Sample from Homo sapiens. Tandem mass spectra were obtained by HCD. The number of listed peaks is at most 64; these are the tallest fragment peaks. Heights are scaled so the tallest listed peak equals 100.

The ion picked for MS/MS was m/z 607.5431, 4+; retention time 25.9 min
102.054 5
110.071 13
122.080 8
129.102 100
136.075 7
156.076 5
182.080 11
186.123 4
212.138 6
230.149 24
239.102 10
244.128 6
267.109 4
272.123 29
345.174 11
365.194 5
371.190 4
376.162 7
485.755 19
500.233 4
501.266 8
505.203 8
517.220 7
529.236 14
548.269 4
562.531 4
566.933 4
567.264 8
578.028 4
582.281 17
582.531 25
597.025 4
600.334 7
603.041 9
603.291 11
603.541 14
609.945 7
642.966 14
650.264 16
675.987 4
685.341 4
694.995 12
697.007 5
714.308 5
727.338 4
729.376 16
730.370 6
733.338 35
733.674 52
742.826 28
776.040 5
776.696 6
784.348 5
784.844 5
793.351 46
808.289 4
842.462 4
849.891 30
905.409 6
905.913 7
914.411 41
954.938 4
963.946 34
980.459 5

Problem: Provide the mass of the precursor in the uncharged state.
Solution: Take the m/z, subtract 1.00728, multiply what remains by 4, and you get 2426.143 Da.

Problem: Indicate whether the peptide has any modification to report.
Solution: No modifications to list.

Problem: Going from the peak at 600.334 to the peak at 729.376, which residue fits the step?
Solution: The residue matching the gap of 129.042 is glutamate (E), residue mass 129.043.

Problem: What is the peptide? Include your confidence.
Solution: TKDGVVEITGKHEERQDEHGY
Posterior probability: 0.99

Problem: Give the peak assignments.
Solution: [(182.080, "y1"), (239.102, "y2"), (376.162, "y3"), (505.203, "y4"), (517.220, "y8(2+)"), (650.264, "y10(2+)"), (714.308, "y11(2+)"), (742.826, "y12(2+)"), (793.351, "y13(2+)"), (529.236, "y13(3+)"), (849.891, "y14(2+)"), (566.933, "y14(3+)"), (914.411, "y15(2+)"), (609.945, "y15(3+)"), (963.946, "y16(2+)"), (642.966, "y16(3+)"), (675.987, "y17(3+)"), (694.995, "y18(3+)"), (733.338, "y19(3+)"), (776.040, "y20(3+)"), (582.281, "y20(4+)"), (230.149, "b2"), (345.174, "b3"), (501.266, "b5"), (600.334, "b6"), (729.376, "b7"), (365.194, "b7(2+)"), (842.462, "b8"), (784.348, "y13-H2O(2+)"), (784.844, "y13-NH3(2+)"), (905.409, "y15-H2O(2+)"), (905.913, "y15-NH3(2+)"), (954.938, "y16-H2O(2+)"), (212.138, "b2-H2O"), (603.041, "p-H2O(4+)"), (603.291, "p-NH3(4+)"), (186.123, "int(GK)"), (244.128, "int(KD)"), (267.109, "int(HE)"), (272.123, "int(DGV)"), (371.190, "int(DGVV)"), (102.054, "Imm-E"), (110.071, "Imm-H"), (136.075, "Imm-Y"), (567.264, "y14(3+) 13C"), (582.531, "y20(4+) 13C"), (603.541, "p-NH3(4+) 13C"), (733.674, "y19(3+) 13C")]